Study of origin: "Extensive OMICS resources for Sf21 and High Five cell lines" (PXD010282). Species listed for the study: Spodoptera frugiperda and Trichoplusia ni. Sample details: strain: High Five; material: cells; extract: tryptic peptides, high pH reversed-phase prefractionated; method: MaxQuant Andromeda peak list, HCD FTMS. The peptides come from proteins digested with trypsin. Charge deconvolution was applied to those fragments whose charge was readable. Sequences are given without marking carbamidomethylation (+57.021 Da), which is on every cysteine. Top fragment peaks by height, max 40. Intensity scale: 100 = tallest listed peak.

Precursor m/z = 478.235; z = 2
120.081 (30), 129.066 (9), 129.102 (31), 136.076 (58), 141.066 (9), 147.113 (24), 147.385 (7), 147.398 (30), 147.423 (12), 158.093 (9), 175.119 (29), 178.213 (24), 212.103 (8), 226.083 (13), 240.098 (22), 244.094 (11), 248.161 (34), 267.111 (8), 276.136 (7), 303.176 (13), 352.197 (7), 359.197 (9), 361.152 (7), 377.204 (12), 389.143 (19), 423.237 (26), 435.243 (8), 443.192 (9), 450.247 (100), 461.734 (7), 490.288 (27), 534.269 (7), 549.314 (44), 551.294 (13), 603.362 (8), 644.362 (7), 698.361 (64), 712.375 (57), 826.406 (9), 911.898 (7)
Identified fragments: 175.119 y1 +R, 303.176 y2 +Q, 450.247 y3 +F, 549.314 y4 +V, 712.375 y5 +Y, 826.406 y6 +N, 244.094 b2 +EN, 158.093 y1-NH3, 226.083 b2-H2O, 389.143 b3-H2O, 276.136 internal FQ, 120.081 F immonium, 136.076 Y immonium
Rank 1: ENYVFQR
P(correct): 0.99
Mods: none
Chemical formula: C43H62N12O13
Matched intensity: 48%
Bond coverage: 6 of 6
Precursor neutral mass: 954.455 Da